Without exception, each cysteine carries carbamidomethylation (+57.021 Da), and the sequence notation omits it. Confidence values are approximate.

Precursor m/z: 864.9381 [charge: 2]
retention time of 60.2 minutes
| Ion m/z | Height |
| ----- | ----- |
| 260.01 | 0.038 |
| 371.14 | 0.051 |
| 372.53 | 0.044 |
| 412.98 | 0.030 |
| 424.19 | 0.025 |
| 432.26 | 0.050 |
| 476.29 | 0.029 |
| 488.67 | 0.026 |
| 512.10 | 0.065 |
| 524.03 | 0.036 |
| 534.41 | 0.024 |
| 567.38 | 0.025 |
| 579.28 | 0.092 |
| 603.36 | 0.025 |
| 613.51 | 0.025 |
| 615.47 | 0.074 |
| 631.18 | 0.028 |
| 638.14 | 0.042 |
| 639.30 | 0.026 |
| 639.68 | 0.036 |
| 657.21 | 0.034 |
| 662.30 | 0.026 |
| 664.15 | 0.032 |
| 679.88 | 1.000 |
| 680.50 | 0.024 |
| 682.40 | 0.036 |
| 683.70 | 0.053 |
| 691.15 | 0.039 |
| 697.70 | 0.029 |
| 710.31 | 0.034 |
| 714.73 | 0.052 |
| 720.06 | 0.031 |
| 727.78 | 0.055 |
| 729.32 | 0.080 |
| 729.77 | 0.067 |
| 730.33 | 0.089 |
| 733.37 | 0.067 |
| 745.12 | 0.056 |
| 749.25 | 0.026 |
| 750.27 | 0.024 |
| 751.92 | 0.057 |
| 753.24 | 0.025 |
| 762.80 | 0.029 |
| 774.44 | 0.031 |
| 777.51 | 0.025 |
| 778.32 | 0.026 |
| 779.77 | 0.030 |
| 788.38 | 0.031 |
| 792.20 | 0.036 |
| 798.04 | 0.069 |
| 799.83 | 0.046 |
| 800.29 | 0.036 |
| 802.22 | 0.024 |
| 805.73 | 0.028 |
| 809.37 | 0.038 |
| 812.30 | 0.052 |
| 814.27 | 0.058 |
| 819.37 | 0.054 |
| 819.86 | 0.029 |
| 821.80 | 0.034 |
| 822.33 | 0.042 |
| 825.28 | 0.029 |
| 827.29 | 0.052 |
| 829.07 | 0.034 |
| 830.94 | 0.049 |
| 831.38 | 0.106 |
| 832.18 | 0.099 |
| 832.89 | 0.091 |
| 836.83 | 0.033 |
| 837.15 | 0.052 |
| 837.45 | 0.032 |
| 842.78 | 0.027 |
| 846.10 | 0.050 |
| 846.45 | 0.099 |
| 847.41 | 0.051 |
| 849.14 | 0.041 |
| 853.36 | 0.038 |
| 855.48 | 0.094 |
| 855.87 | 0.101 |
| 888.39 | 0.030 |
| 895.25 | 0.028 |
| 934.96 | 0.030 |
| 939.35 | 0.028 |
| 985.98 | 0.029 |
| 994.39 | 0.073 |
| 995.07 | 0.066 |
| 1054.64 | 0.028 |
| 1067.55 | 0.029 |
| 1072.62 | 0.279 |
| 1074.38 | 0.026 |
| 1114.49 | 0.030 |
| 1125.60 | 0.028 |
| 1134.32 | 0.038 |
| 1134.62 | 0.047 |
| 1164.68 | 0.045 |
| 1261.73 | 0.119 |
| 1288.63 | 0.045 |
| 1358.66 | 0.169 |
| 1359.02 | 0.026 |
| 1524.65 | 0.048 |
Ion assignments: y5 = 615.47 | y9 = 1067.55 | y10 +P = 1164.68 | y11 +P = 1261.73 | y12 +P = 1358.66 | y12²⁺ = 679.88 | b7 = 662.30 | b9 +PE = 888.39 | b11 +PE = 1114.49 | prec-H2O²⁺ = 855.87
Rank 1: VAAEPPPPEPEPELTR 99%
Theoretical neutral mass: 1727.8730 Da; Error: -6.6 ppm; Bond coverage: 6 of 15; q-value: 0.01; Species: Prymnesium parvum; Stretches of unproven order: V1-E4, P8-E9, P10-E11, P12-R16

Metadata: Organism: Prymnesium parvum. Experimental condition: strain: 12B1; material: lyophilized cell pellet; extract: tryptic peptides (urea/SDS lysate). Digest: trypsin. Peptides were fragmented with CID and the spectra were recorded on Orbitrap Fusion. Low-resolution MS/MS; allow 0.5 m/z on fragment masses.